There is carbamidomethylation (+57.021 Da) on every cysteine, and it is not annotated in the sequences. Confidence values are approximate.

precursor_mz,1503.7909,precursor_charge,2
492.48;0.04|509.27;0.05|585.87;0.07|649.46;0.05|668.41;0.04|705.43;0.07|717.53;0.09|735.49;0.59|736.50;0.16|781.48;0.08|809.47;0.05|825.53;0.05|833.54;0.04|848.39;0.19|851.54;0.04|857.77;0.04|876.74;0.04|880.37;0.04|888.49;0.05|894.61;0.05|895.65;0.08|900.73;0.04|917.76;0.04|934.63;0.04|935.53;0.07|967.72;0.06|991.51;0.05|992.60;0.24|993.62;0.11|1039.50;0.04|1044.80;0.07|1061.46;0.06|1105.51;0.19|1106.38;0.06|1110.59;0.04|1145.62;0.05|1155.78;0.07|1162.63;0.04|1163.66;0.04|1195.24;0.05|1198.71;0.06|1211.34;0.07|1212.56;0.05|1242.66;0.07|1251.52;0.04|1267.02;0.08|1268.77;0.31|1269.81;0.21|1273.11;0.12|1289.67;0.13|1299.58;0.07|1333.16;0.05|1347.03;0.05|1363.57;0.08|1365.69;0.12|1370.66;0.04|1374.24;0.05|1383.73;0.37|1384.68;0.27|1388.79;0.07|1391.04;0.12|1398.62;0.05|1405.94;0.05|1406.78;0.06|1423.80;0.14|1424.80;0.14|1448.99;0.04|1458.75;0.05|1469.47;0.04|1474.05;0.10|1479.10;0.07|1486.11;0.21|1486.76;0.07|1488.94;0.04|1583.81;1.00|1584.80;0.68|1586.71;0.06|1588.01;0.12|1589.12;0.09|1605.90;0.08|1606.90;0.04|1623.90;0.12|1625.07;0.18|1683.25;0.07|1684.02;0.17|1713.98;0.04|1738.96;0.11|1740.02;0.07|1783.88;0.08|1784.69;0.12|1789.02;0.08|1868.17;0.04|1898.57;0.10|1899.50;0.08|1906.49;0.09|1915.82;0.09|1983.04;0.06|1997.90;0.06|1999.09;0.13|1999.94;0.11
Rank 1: ILTEQPVINTNTVSIDYLGSLPEGTFGK
Probability: 0.99
Chemical formula: C135H216N32O45; Error: +2.5 ppm; Share of listed intensity explained: 58%; Cleavages seen: 14 of 27; Order not fixed by the main ion series: T3-V7, T10-N11, T12-V13, S14-I15, P22-E23, G24-K28
Ion assignments:
  1583.81 y15
  1584.80 y15 isotope
  735.49 y7
  1383.73 y13
  1268.77 y12
  1384.68 y13 isotope
  992.60 y10
  1269.81 y12 isotope
  848.39 y8
  1105.51 y11
  736.50 y7 isotope
  1424.80 b13 isotope
  1423.80 b13
  1999.09 y19
  1391.04 y26^2
  1365.69 y13-H2O
  1623.90 b15
  1738.96 b16
  993.62 y10 isotope
  1999.94 y19 isotope
  717.53 y7-H2O
  781.48 b7
  1605.90 b15-H2O
  1783.88 y17
  935.53 y9
  1740.02 b16 isotope
  1106.38 y11 isotope
  1406.78 b13-NH3
  509.27 y5
  894.61 b8
  991.51 b9-NH3
  1405.94 b13-H2O
  876.74 b8-H2O

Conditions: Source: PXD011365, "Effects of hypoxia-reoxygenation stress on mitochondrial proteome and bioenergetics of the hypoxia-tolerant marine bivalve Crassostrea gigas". This sample is of Magallana gigas origin. The sample: material: gill mitochondria; extract: phosphoprotein-enriched mitochondrial proteins. Peptides were produced with trypsin as the protease. Fragment tolerance: 0.5 m/z.